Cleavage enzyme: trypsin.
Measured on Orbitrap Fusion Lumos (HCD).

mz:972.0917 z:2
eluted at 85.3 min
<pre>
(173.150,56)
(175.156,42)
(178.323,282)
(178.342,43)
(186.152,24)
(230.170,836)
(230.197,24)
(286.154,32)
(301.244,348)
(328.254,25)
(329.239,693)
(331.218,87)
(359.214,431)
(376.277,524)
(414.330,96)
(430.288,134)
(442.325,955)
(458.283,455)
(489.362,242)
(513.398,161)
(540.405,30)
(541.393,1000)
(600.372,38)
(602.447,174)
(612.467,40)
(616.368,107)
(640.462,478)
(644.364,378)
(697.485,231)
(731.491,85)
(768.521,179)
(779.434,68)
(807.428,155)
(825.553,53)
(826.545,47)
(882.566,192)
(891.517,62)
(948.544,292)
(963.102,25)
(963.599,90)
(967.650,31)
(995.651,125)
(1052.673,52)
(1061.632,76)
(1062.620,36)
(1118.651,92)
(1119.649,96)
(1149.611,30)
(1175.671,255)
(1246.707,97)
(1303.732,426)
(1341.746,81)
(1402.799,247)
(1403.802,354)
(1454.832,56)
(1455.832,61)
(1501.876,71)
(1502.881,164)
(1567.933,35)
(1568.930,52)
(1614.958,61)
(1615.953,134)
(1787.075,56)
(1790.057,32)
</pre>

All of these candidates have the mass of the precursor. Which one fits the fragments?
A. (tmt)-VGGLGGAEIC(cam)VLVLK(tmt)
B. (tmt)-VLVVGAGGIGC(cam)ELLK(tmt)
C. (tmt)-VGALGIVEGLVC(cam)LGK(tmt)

B; (tmt)-VLVVGAGGIGC(cam)ELLK(tmt).

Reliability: 0.99
Labelled peaks: intact tag at 230.170, a1 at 301.244, b1 at 329.239, y1 at 376.277, a2 at 414.330, b2 at 442.325, y2 at 489.362, a3 at 513.398, b3 at 541.393, y3 at 602.447, a4 at 612.467, b4 at 640.462, b5 at 697.485, y4 at 731.491, b6 at 768.521, b8 at 882.566, y5 at 891.517, y6 at 948.544, a9 at 967.650, b9 at 995.651, b10 at 1052.673, y7 at 1061.632, y8 at 1118.651, y8 13C at 1119.649, y9 at 1175.671, y10 at 1246.707, y11 at 1303.732, b12 at 1341.746, y12 at 1402.799, y12 13C at 1403.802, b13 at 1454.832, b13 13C at 1455.832, y13 at 1501.876, y14 at 1614.958